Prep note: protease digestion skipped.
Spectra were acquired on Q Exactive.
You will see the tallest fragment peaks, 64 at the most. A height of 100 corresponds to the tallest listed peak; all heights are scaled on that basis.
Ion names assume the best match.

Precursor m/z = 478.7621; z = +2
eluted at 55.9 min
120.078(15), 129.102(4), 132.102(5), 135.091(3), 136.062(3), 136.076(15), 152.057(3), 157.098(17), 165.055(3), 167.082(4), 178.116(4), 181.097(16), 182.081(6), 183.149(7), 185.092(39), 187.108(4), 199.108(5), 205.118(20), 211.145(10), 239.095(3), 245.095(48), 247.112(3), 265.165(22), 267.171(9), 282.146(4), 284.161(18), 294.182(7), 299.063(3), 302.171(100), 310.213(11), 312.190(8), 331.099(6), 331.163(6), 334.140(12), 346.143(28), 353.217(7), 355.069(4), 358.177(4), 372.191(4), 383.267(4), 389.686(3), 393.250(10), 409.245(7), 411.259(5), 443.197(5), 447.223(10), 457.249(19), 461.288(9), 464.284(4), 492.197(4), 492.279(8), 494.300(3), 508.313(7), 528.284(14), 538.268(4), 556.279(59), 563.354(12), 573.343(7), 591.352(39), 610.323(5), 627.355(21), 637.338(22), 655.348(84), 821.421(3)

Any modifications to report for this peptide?
Yes. Modification(s): oxidation on M1.

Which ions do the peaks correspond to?
* 205.118 = y2
* 302.171 = y3
* 245.095 = b2
* 346.143 = b3
* 443.197 = b4
* 556.279 = b5
* 655.348 = b6
* 187.108 = y2-18
* 284.161 = y3-18
* 181.097 = b2-64
* 282.146 = b3-64
* 492.279 = b5-64
* 538.268 = b5-18
* 591.352 = b6-64
* 637.338 = b6-18
* 821.421 = b8-18
* 528.284 = a5
* 627.355 = a6
* 157.098 = internal-PS-28
* 167.082 = internal-PS-18
* 183.149 = internal-PL-28
* 185.092 = internal-PS
* 199.108 = internal-PT
* 211.145 = internal-PL
* 294.182 = internal-TPL-18
* 310.213 = internal-PLV
* 312.190 = internal-TPL
* 409.245 = internal-PTPL
* 411.259 = internal-TPLV
* 494.300 = internal-PLVPS
* 508.313 = internal-PTPLV

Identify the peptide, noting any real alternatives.
M[Oxidation]PTPLVPSV, confident, 99%

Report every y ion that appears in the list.
y2 and y3.